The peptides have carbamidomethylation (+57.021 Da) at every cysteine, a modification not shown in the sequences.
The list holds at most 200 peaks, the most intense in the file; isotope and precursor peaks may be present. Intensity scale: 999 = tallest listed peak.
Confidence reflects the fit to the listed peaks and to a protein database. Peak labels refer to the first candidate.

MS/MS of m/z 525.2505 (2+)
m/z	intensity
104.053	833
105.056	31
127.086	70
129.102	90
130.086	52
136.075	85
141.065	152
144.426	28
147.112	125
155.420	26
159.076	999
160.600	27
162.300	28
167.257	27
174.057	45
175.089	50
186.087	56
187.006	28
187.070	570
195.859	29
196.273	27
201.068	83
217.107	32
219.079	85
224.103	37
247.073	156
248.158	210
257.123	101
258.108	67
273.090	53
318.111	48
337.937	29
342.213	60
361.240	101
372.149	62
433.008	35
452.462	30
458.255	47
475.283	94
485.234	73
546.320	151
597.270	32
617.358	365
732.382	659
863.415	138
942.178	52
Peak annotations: 104.05: M immonium, 105.06: M immonium isotope, 129.10: y1-H2O, 130.09: y1-NH3, 147.11: y1, 159.08: a2, 186.09: AN internal, 187.07: b2, 219.08: MD-CO internal, 247.07: MD internal, 248.16: y2, 257.12: AAN internal, 258.11: DAA internal, 318.11: b3, 361.24: y3, 372.15: DAAN internal, 458.26: y4-NH3, 475.28: y4, 546.32: y5, 617.36: y6, 732.38: y7, 863.42: y8
Proposed sequence: DAMDAANLTK (almost certain, 99%)
Modified residues: none
Chemical formula: C42H72N12O17S
Error: +0.5 ppm
Share of listed intensity explained: 82%
Bond coverage: 8 of 9

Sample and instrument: Cleavage enzyme: trypsin. Which instrument? Q Exactive. Fragment peaks have been charge-reduced to 1+ wherever their charge could be determined.